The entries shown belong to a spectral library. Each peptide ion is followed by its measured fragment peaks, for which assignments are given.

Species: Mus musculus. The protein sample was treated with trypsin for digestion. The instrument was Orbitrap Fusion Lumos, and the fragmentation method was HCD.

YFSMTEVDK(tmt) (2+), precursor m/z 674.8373
120.081 ... 4721 immonium F
136.076 ... 9325 immonium Y
143.081 ... 947
178.202 ... 2756
191.085 ... 1125 internal SM-CO
203.103 ... 651 internal TE-CO
207.113 ... 382 internal FS-CO
213.087 ... 422 internal TE-H2O
215.085 ... 514 internal MT-H2O
219.080 ... 839 internal SM
230.170 ... 4423 cleaved tag
231.098 ... 1244 internal TE
233.095 ... 381 internal MT
235.108 ... 1055 internal FS
283.144 ... 9057 a2
302.117 ... 1311 internal SMT-H2O
311.139 ... 4016 b2
320.128 ... 742 internal SMT
344.127 ... 292
376.276 ... 9999 y1
380.161 ... 2888 b3-H2O
398.171 ... 2541 b3
403.165 ... 331
413.149 ... 303
431.160 ... 457
489.360 ... 374
491.303 ... 7406 y2
519.268 ... 271
590.371 ... 7509 y3
642.881 ... 300
701.404 ... 1167 y4-H2O
719.414 ... 4824 y4
745.363 ... 499
776.435 ... 415
802.451 ... 447 y5-H2O
820.461 ... 7372 y5
902.364 ... 276
951.501 ... 1933 y6
1020.523 ... 736 y7-H2O
1038.533 ... 3740 y7
ID confidence: 0.99